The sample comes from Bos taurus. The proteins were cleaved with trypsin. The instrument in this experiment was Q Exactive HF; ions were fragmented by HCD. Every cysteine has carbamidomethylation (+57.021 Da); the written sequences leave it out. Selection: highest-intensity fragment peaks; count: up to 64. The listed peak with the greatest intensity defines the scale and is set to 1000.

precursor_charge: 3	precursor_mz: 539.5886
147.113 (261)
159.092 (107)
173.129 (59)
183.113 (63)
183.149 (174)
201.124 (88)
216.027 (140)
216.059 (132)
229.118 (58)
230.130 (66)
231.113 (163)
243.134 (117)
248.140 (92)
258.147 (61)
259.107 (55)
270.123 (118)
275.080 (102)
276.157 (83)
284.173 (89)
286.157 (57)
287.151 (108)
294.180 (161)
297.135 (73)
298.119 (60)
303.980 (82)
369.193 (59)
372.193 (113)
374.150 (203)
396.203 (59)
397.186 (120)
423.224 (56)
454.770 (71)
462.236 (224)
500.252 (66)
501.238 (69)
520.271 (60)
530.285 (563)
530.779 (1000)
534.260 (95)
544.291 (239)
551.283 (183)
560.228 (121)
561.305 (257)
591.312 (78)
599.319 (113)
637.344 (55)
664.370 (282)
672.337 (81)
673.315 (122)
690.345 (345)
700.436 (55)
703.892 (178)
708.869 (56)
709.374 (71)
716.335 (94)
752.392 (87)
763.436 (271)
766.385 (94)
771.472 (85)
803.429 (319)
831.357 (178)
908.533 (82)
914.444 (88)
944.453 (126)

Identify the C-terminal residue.
Residue: lysine (K).

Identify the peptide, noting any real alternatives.
CNVWILDGDPYHK, probability 99%

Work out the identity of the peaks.
147.113: y1
544.291: y4
374.150: b3
831.357: y7
944.453: y8
673.315: b5
560.228: b4
159.092: Imm-W
275.080: b2
716.335: y6
284.173: y2
520.271: y9-H2O²⁺

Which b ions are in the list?
b2, b3, b4 and b5.

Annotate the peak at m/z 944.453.
The annotation at m/z 944.453 is y8, which stands for the last 8 residues (LDGDPYHK), charge 1+.

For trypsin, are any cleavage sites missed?
No missed cleavages.

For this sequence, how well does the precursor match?
We calculate m/z 539.5890, so the error is -0.8 ppm.